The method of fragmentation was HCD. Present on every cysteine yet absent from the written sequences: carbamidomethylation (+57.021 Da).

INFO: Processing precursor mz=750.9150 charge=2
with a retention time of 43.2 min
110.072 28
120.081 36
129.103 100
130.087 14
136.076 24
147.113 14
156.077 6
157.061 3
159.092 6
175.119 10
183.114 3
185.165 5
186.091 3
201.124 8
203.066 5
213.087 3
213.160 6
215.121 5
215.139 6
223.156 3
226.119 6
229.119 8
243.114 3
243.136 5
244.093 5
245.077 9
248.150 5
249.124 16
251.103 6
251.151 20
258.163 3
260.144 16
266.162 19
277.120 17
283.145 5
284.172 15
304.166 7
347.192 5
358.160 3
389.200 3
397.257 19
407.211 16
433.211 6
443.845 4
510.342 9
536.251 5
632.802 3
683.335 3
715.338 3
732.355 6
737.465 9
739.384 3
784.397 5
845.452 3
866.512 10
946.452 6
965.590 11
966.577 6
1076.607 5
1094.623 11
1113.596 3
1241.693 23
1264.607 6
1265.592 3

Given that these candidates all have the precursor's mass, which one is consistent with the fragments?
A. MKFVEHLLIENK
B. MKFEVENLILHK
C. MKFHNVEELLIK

Best fit: B
Matched b and y ions: 6 for A, 12 for B and 5 for C.

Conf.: secure
Annotated peaks: 110.072 [H immonium]; 120.081 [F immonium]; 129.103 [y1-H2O+]; 130.087 [y1-NH3+]; 147.113 [y1+]; 243.114 [b2-NH3+]; 260.144 [b2+]; 266.162 [y2-H2O+]; 284.172 [y2+]; 358.160 [int(EVE)]; 389.200 [b3-H2O+]; 397.257 [y3+]; 407.211 [b3+]; 510.342 [y4+]; 536.251 [b4+]; 737.465 [y6+]; 866.512 [y7+]; 965.590 [y8+]; 1076.607 [y9-H2O+]; 1094.623 [y9+]; 1241.693 [y10+]